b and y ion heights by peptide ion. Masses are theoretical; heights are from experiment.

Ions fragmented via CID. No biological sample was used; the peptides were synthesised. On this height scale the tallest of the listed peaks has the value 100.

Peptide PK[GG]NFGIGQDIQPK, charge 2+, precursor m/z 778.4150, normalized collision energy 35
244.166 39 y2
340.198 32 b2
372.224 8 y3
386.211 3 b6^2+
414.722 5 b7^2+
454.241 20 b3
478.751 1 b8^2+
485.308 59 y4
536.265 7 b9^2+
551.798 1 y10^2+
592.807 2 b10^2+
600.335 21 y5
601.309 35 b4
656.836 5 b11^2+
658.331 16 b5
705.362 4 b12^2+
728.394 10 y6
729.889 16 y12^2+
771.415 28 b6
785.415 38 y7
828.436 9 b7
898.499 20 y8
955.521 66 y9
956.495 34 b8
1071.522 67 b9
1102.589 39 y10
1184.606 33 b10
1216.632 76 y11
1312.664 100 b11

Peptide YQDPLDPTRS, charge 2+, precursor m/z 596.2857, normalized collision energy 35
262.151 2 y2
292.129 40 b2
393.211 3 y7^2+
407.156 54 b3
450.725 11 y8^2+
460.251 82 y4
504.209 3 b4
514.754 7 y9^2+
543.764 49 b9^2+
575.278 23 y5
617.293 8 b5
688.362 3 y6
732.320 52 b6
785.415 89 y7
900.442 100 y8
930.420 10 b8
1028.501 1 y9

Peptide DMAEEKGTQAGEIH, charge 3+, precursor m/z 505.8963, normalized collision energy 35
156.077 4 y1
247.075 17 b2
269.161 2 y2
318.112 7 b3
327.664 2 y6^2+
398.203 2 y3
406.698 1 y8^2+
431.684 2 b8^2+
447.154 5 b4
455.225 11 y4
470.746 5 y9^2+
495.713 3 b9^2+
526.262 13 y5
531.232 4 b10^2+
535.267 17 y10^2+
559.743 1 b11^2+
576.197 2 b5
599.789 27 y11^2+
624.264 2 b12^2+
635.307 100 y12^2+
654.321 4 y6
680.806 2 b13^2+
862.361 1 b8

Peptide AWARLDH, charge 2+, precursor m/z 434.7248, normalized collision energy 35
156.077 44 y1
258.124 32 b2
271.104 8 y2
306.167 8 y5^2+
329.161 3 b3
357.190 8 b6^2+
384.188 6 y3
399.206 46 y6^2+
485.262 11 b4
540.289 13 y4
598.346 8 b5
611.326 100 y5
713.373 90 b6
797.405 2 y6

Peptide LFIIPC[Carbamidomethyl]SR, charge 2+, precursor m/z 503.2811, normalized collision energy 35
260.121 3 y4^2+
261.160 33 b2
262.151 5 y2
373.205 4 y6^2+
374.244 35 b3
446.739 2 y7^2+
487.328 54 b4
519.234 100 y4
632.318 35 y5
745.403 69 y6

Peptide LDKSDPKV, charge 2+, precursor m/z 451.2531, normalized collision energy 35
337.198 3 y6^2+
343.234 93 y3
392.714 8 b7^2+
394.711 3 y7^2+
559.272 100 b5
673.388 1 y6

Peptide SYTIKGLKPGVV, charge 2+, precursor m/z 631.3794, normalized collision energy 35
217.155 2 y2
251.103 10 b2
274.176 1 y3
306.708 3 y6^2+
325.679 3 b6^2+
335.218 9 y7^2+
352.150 28 b3
371.229 44 y4
382.221 14 b7^2+
399.266 11 y8^2+
446.269 1 b8^2+
455.808 6 y9^2+
465.234 13 b4
494.795 4 b9^2+
499.324 20 y5
506.332 34 y10^2+
523.306 11 b10^2+
572.840 20 b11^2+
587.863 12 y11^2+
593.329 12 b5
612.408 25 y6
650.351 7 b6
669.429 100 y7
763.435 44 b7
797.524 61 y8
891.530 38 b8
910.608 18 y9
1011.656 9 y10
1045.604 2 b10
1144.672 2 b11

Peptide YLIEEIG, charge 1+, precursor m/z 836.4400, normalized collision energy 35
277.155 1 b2
318.166 1 y3
390.239 3 b3
519.281 9 b4
560.293 4 y5
648.324 42 b5
761.408 100 b6

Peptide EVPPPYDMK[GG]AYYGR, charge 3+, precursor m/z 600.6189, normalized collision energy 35
229.118 5 b2
395.204 9 y3
436.225 5 y6^2+
501.745 5 y7^2+
558.267 14 y4
559.258 9 y8^2+
586.276 5 b9^2+
629.304 18 y5
689.316 18 y10^2+
737.843 36 y11^2+
786.369 100 y12^2+

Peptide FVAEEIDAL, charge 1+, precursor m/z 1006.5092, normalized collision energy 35
447.224 2 b4
560.293 3 y5
576.266 10 b5
689.350 26 b6
760.372 9 y7
804.377 31 b7
859.441 2 y8
875.415 100 b8

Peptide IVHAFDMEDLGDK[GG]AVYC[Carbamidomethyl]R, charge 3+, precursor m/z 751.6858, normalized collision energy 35
335.150 15 y2
342.179 8 b6^2+
350.219 27 b3
407.699 8 b7^2+
421.256 15 b4
455.732 46 y6^2+
472.221 8 b8^2+
498.213 100 y3
513.245 19 y7^2+
529.734 12 b9^2+
541.756 27 y8^2+
568.324 12 b5
586.276 23 b10^2+
597.281 62 y4
598.298 77 y9^2+
614.787 12 b11^2+
655.812 35 y10^2+
668.318 96 y5
672.300 12 b12^2+
683.351 23 b6
720.333 46 y11^2+
785.853 15 y12^2+
793.369 31 b13^2+
814.392 19 b7
828.888 23 b14^2+
843.367 35 y13^2+
878.422 50 b15^2+
910.456 27 y6
916.901 38 y14^2+
943.434 35 b8
952.419 81 y15^2+
1020.949 31 y16^2+
1025.483 19 y7
1039.969 12 b17^2+
1058.461 31 b9
1070.483 15 y17^2+
1082.505 31 y8
1171.545 31 b10
1195.589 8 y9
1228.567 15 b11
1343.594 15 b12

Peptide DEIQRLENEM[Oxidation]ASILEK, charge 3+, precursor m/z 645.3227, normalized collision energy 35
245.077 23 b2
276.155 8 y2
295.181 2 y5^2+
358.161 18 b3
378.206 2 b6^2+
389.239 14 y3
404.218 11 y7^2+
442.727 15 b7^2+
468.739 13 y8^2+
486.219 10 b4
499.749 11 b8^2+
502.324 11 y4
525.760 27 y9^2+
564.270 42 b9^2+
589.356 46 y5
590.282 23 y10^2+
637.788 16 b10^2+
660.393 24 y6
673.306 16 b11^2+
716.822 16 b12^2+
724.874 47 y12^2+
755.405 14 b6
773.364 13 b13^2+
788.904 78 y13^2+
807.428 21 y7
829.906 14 b14^2+
845.446 100 y14^2+
884.447 22 b7
894.428 17 b15^2+
936.471 7 y8
998.490 7 b8
1050.514 12 y9
1127.533 4 b9
1179.556 1 y10

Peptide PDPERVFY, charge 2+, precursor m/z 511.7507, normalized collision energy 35
182.081 5 y1
213.087 34 b2
329.150 6 y2
347.680 3 b6^2+
405.711 49 y6^2+
421.214 21 b7^2+
439.182 2 b4
463.224 2 y7^2+
584.319 3 y4
595.283 2 b5
694.352 8 b6
713.362 3 y5
810.414 100 y6
841.420 9 b7
925.441 6 y7

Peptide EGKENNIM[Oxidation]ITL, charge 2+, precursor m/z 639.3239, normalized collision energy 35
187.071 3 b2
233.150 29 y2
315.166 1 b3
346.234 8 y3
393.193 7 b7^2+
444.209 6 b4
466.711 8 b8^2+
493.269 31 y4
523.253 19 b9^2+
546.292 6 y9^2+
558.252 6 b5
573.777 100 b10^2+
574.803 14 y10^2+
606.353 17 y5
672.295 6 b6
720.396 3 y6
785.379 17 b7
834.439 3 y7
932.414 17 b8
963.482 3 y8
1045.498 28 b9
1091.577 1 y9
1146.546 3 b10